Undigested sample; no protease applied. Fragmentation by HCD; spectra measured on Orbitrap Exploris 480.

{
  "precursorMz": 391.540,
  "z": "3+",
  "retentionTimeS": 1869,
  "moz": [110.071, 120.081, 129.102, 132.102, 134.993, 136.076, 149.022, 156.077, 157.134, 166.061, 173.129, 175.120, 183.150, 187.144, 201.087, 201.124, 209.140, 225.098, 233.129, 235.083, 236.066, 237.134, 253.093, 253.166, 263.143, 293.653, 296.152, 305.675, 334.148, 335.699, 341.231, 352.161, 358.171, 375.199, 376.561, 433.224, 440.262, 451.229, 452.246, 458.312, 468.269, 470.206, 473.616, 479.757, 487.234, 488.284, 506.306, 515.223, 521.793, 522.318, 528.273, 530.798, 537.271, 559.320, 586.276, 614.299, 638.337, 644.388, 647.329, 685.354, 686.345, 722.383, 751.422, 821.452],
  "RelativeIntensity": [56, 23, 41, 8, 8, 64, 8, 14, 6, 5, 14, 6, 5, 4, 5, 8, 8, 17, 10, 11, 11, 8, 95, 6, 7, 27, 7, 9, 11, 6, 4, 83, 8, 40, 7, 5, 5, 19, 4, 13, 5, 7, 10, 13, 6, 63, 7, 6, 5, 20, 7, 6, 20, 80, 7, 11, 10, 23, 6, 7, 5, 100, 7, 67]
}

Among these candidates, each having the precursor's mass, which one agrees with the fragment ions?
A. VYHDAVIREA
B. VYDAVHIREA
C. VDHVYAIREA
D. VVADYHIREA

VDHVYAIREA, listed as C. For the b and y ions, the match counts are 5 for A, 4 for B, 10 for C and 3 for D.

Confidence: confident
Peak annotations: Imm-H (110.071) | Imm-Y (136.076) | y2-H2O (201.087) | internal HV-CO (209.140) | internal DH-CO (225.098) | internal HV (237.134) | internal DH (253.093) | b3-H2O (334.148) | internal AIR (341.231) | b3 (352.161) | y3-NH3 (358.171) | y3 (375.199) | b4-H2O (433.224) | b4 (451.229) | y8^2 (479.757) | y4 (488.284) | internal DHVY (515.223) | y9-H2O^2 (528.273) | y9^2 (537.271) | y5 (559.320) | b5 (614.299) | y6 (722.383) | y7 (821.452)